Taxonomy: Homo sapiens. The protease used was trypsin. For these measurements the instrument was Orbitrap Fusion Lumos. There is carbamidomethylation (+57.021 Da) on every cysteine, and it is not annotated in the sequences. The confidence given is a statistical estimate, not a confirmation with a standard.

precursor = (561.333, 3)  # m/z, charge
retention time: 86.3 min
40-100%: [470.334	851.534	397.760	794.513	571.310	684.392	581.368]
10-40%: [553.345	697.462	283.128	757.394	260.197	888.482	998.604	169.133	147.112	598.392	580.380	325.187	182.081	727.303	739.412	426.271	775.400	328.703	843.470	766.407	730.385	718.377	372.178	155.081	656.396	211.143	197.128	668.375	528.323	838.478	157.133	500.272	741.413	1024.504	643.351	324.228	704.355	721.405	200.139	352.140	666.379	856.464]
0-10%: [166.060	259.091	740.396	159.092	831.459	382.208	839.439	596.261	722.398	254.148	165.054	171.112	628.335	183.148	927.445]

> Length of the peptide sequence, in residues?
Its length is 15 residues.

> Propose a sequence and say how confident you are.
IAKEEIFGPVQPILK
Confidence: 0.99

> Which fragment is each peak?
147.112 y1, 260.197 y2, 470.334 y4, 598.392 y5, 697.462 y6, 794.513 y7, 397.760 y7++, 851.534 y8, 426.271 y8++, 998.604 y9, 571.310 b5, 684.392 b6, 831.459 b7, 888.482 b8, 581.368 y5-NH3, 666.379 b6-H2O, 157.133 a2, 656.396 a6, 155.081 int. GP, 169.133 int. PV-CO, 183.148 int. PI-CO, 197.128 int. PV, 200.139 int. AK, 211.143 int. PI, 254.148 int. GPV, 259.091 int. EE, 324.228 int. PIL, 325.187 int. PVQ, 372.178 int. EEI, 382.208 int. GPVQ, 500.272 int. KEEI

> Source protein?
Retinaldehyde dehydrogenase 3 (ALDH1A3, P47895), residues 407 to 421.

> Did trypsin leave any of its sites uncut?
Missed cleavages: 1; C-terminal to K3.

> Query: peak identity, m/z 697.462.
Ion: y6. m/z: 697.462. Corresponds to the last 6 residues (VQPILK), charge 1+.